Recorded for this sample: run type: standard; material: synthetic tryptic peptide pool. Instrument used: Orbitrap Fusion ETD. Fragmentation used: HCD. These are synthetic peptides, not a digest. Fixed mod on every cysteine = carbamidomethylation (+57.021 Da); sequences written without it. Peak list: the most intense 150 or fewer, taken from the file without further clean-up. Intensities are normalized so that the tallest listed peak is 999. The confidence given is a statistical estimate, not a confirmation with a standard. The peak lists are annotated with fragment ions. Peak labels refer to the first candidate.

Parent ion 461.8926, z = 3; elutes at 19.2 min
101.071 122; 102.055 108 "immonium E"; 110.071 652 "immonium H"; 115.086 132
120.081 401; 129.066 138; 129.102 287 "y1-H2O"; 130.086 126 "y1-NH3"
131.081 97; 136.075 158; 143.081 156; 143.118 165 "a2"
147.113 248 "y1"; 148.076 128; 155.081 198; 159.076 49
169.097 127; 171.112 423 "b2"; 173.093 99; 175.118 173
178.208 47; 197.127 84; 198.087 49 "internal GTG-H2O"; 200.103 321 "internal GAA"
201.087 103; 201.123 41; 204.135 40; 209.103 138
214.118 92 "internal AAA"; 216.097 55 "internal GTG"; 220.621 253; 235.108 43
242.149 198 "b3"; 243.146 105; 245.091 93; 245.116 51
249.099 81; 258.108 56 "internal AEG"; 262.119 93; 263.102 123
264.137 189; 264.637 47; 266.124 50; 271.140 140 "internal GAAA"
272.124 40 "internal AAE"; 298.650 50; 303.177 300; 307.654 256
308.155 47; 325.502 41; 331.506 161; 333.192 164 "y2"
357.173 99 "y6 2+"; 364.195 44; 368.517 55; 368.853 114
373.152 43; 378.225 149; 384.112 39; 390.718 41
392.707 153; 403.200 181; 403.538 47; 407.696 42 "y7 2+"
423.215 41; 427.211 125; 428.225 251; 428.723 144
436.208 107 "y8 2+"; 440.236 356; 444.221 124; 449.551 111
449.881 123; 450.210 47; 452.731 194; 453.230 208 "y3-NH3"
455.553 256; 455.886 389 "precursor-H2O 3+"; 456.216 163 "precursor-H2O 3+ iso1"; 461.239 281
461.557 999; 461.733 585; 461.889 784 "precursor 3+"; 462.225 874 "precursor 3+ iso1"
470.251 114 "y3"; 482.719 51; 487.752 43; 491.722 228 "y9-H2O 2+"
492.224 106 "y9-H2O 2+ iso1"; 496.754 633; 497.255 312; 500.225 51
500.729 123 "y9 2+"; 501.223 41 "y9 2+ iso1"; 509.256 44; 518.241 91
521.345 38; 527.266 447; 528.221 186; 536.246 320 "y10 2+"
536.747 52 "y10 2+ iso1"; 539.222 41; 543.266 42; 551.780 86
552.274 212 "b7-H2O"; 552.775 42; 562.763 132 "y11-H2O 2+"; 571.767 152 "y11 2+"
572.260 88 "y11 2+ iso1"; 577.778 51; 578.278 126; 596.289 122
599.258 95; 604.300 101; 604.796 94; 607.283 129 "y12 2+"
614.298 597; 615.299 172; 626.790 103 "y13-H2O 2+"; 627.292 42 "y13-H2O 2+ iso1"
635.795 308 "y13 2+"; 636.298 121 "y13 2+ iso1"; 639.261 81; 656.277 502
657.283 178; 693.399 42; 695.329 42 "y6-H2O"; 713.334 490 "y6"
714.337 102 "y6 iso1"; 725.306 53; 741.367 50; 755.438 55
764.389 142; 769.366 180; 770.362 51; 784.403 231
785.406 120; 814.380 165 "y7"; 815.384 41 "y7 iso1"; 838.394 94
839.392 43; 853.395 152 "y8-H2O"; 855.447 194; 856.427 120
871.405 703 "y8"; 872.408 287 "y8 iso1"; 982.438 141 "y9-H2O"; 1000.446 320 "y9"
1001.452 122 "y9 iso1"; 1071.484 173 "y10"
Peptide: LGAAAEGTGGEHWK
Probability: 99%
Modifications: none
Matched intensity: 43%
Peptide ends: one end was not made by the enzyme
Stretches of unproven order: G9-E11